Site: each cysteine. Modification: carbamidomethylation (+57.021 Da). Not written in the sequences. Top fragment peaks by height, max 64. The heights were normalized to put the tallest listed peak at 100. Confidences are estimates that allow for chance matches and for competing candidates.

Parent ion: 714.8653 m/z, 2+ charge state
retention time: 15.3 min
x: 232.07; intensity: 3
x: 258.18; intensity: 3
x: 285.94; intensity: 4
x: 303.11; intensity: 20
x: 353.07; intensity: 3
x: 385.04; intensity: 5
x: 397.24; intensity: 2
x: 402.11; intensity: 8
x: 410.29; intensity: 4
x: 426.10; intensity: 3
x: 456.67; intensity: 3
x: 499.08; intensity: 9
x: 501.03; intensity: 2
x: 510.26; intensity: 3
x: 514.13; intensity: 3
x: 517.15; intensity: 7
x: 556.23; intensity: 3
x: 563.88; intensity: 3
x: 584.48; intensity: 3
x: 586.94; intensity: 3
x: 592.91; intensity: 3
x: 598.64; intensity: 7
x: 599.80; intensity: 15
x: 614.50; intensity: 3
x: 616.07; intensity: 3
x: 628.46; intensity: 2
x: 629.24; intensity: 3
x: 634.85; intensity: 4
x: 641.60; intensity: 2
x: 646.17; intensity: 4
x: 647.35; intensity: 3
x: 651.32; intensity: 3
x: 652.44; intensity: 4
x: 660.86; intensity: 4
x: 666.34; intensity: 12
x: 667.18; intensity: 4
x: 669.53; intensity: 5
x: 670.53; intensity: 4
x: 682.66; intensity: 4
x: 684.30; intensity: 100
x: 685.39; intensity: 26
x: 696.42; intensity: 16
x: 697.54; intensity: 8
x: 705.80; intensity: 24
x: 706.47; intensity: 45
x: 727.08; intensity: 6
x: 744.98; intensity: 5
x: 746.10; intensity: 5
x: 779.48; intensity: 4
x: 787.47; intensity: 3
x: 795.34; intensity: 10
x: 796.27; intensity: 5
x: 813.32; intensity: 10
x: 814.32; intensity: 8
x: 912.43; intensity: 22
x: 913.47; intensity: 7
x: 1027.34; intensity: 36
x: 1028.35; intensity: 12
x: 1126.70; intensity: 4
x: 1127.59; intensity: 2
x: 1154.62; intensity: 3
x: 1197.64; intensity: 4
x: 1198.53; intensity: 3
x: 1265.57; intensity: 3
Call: CAAVDVEPPSKQK (secure)
Matched intensity: 63%
Species: Homo sapiens
Ions assigned: y6+ 684.30, y9+ 1027.34, y6+ iso1 685.39, precursor-H2O++ 705.80, y8+ 912.43, b3+ 303.11, y11++ 599.80, y6-H2O+ 666.34, y9+ iso1 1028.35, y7-H2O+ 795.34, y7+ 813.32, b5-H2O+ 499.08, b4+ 402.11, y8+ iso1 913.47, b5+ 517.15, y11+ 1197.64, y12++ 634.85, y6-H2O+ iso1 667.18, b6+ 616.07, y8++ 456.67, y11+ iso1 1198.53, b12-NH3+ 1265.57, y10++ 563.88, b2+ 232.07

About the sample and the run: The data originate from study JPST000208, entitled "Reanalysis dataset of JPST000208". Taxon: Homo sapiens. Proteins were proteolysed with trypsin. Mass spectrometer: LTQ Orbitrap Velos. Fragments were measured at unit resolution, so match them within 0.5 m/z.